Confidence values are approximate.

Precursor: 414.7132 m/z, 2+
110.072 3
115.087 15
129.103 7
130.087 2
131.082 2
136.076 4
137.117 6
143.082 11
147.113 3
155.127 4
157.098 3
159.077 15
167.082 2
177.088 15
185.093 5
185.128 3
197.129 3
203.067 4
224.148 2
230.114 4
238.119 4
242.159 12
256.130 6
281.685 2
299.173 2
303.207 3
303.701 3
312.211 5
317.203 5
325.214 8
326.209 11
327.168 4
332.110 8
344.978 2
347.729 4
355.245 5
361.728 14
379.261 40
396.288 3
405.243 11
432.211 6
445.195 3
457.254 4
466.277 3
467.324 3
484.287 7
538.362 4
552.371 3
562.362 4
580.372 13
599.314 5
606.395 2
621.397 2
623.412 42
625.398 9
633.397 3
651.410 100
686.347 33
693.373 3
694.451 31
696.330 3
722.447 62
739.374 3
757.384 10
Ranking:
#1 AASDELSK[Label:13C(6)15N(2)]	0.99
Modified residues: a heavy SILAC label on K8; Chemical formula: C27[13C]6H57N7[15N]2O15; Theoretical neutral mass: 827.4116 Da; Precursor error: +0.3 ppm; Intensity explained: 19%; Bonds covered: 7 of 7; Protein's organism: Homo sapiens; Precursor neutral mass: 827.412 Da
Annotated peaks:
115.087 a2
137.117 y1-H2O
143.082 b2
155.127 y1
224.148 y2-H2O
230.114 b3
242.159 y2
355.245 y3
466.277 y4-H2O
484.287 y4
599.314 y5
686.347 y6
739.374 y7-H2O
757.384 y7

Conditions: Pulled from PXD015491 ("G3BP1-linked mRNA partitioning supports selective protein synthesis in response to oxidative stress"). In terms of species, the sample is from Homo sapiens. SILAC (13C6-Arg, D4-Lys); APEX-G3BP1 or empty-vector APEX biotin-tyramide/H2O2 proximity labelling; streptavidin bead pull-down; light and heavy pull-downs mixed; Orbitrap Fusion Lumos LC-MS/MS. Experimental condition: strain: PC-3; material: cells; extract: streptavidin pull-down of APEX-biotinylated proteins; silac mix: light empty-vector APEX control and heavy APEX-G3BP1. Digestion: trypsin. Tandem mass spectra were obtained on Orbitrap Fusion Lumos by means of HCD fragmentation.